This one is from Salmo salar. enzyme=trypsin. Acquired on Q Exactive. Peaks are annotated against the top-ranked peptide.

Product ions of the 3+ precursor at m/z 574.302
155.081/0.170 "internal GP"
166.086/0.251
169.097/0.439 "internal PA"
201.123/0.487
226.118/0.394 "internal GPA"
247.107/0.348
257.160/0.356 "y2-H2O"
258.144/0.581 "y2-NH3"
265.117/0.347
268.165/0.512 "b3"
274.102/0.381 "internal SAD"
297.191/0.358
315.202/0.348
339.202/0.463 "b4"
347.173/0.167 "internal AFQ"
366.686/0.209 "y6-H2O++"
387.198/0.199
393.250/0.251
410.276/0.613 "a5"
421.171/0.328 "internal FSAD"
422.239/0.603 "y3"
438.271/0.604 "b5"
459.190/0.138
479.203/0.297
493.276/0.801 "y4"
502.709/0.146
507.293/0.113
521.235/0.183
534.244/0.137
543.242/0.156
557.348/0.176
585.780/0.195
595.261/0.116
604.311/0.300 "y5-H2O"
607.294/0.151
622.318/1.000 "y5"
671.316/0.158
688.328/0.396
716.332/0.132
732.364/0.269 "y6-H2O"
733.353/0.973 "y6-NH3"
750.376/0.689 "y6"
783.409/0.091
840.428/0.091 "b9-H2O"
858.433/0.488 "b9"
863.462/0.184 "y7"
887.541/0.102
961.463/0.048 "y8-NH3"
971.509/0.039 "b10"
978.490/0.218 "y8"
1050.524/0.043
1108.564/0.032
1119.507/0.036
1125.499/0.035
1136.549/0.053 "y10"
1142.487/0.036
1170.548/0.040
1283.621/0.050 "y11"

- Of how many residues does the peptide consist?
  Its length is 16 residues.

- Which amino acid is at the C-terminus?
  The residue is lysine (K).

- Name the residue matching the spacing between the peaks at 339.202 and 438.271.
  The peaks are 99.069 apart, matching valine (V) with residue mass 99.068.

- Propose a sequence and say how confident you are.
  LGPAVFSADIQEAFQK (prob. 0.99)

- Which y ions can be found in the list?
  y3, y4, y5, y6, y7, y8, y10 and y11.